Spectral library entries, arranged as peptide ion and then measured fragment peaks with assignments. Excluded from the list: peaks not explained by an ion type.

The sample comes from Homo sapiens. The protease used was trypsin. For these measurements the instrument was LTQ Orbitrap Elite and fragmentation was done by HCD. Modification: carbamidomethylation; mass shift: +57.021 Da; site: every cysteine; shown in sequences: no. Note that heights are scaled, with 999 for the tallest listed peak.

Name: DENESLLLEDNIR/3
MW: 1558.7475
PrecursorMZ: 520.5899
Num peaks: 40
158.092 26 y1-17
175.119 191 y1
199.180 67 internal LL-28
201.123 27 internal SL
215.138 54 internal LE-28
216.097 38 internal EN-28
217.081 137 a2
226.081 64 internal EN-18
227.065 29 b2-18
227.175 34 internal LL
230.075 37 internal DN
243.133 49 internal LE
244.092 155 internal EN
245.076 139 b2
271.175 34 y2-17
288.202 48 y2
331.123 79 a3
341.108 44 b3-18
359.119 121 b3
380.203 38 y6^2
385.217 42 y3-17
402.246 294 y3
470.149 27 b4-18
472.204 28 internal LEDN
488.158 76 b4
500.245 45 y4-17
517.272 485 y4
557.183 141 b5-18
575.194 100 b5
628.306 125 y5-18
629.294 53 y5-17
646.314 999 y5
670.265 165 b6-18
688.281 67 b6
741.384 28 y6-18
742.375 27 y6-17
759.399 724 y6
801.367 41 b7
872.486 164 y7
1072.603 31 y9
P(correct): 0.99